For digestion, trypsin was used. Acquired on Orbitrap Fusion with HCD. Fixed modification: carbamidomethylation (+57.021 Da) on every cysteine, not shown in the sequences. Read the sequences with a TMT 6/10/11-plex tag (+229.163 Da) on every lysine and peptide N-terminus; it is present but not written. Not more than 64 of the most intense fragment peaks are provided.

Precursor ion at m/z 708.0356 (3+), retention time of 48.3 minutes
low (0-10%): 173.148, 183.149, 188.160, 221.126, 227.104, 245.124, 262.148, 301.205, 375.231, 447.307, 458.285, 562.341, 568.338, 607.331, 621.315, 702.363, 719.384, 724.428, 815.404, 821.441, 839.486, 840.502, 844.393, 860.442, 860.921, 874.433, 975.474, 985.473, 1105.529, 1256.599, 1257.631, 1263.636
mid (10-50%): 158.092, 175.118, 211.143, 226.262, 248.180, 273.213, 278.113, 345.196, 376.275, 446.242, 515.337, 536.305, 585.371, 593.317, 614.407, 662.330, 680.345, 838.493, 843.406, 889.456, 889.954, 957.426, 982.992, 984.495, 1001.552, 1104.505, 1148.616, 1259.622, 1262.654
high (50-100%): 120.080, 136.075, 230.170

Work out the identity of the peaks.
175.12 -> y_1; 262.15 -> y_2; 375.23 -> y_3; 585.37 -> y_5; 889.46 -> y_14++; 345.20 -> b_1; 446.24 -> b_2; 593.32 -> b_3; 680.35 -> b_4; 843.41 -> b_5; 1104.51 -> b_7; 874.43 -> b_12++; 158.09 -> y_1-NH3; 245.12 -> y_2-NH3; 568.34 -> y_5-NH3; 838.49 -> y_7-NH3; 1001.55 -> y_8-NH3; 1148.62 -> y_9-NH3; 1262.65 -> y_10-NH3; 662.33 -> b_4-H2O; 702.36 -> precursor-NH3+++; 183.15 -> int PI-CO; 211.14 -> int PI; 278.11 -> int YN; 120.08 -> imm. F; 136.08 -> imm. Y; 230.17 -> cleaved tag; 889.95 -> y_14++ iso1

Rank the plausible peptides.
DTFSYNFYNRPILSR (0.99)

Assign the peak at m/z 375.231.
The peak at m/z 375.231 is the ion y_3, which here means the last 3 residues (LSR), charge 1+.

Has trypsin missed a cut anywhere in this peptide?
It has none.

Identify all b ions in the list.
b1, b2, b3, b4, b5, b7 and b12.

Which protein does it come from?
DNA dC->dU-editing enzyme APOBEC-3F (APOBEC3F, Q8IUX4), residues 15 to 29 (not unique: other genes encoding it, 1).